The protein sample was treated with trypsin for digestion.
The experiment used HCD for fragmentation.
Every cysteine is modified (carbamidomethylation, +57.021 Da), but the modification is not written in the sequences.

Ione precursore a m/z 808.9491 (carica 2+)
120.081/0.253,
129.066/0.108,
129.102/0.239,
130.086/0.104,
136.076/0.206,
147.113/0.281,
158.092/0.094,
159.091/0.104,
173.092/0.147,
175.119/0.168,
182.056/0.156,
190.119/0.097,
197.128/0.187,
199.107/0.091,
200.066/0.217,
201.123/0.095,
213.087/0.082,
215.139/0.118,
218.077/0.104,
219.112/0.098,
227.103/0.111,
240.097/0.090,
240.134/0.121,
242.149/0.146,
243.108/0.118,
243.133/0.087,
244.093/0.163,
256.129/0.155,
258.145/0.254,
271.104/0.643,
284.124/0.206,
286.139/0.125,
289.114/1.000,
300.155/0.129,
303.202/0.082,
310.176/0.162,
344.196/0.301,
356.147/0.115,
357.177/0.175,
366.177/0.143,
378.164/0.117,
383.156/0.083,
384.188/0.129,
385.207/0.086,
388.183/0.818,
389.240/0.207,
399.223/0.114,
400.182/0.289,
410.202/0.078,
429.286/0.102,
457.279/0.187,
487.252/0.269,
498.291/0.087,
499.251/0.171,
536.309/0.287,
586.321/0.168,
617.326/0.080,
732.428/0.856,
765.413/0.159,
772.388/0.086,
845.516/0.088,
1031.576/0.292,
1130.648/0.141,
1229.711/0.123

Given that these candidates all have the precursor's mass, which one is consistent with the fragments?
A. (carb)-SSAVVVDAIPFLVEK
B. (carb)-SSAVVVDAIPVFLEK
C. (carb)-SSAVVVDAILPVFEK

Which one? B, (carb)-SSAVVVDAIPVFLEK. The number of matched b and y ions is 12 for A, 14 for B and 12 for C.

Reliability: near certain
Ions assigned: immonium F (120.081); y1-H2O (129.102); y1-NH3 (130.086); y1 (147.113); internal PV (197.128); b2-H2O (200.066); internal LE-CO (215.139); b2 (218.077); internal LE (243.133); y2-H2O (258.145); b3-H2O (271.104); internal VDA (286.139); b3 (289.114); internal DAI (300.155); internal PVF (344.196); internal VVDA (385.207); b4 (388.183); y3 (389.240); internal VDAI (399.223); internal IPVF (457.279); b5 (487.252); y4 (536.309); b6 (586.321); y6 (732.428); b8 (772.388); y7 (845.516); y9 (1031.576); y10 (1130.648); y11 (1229.711)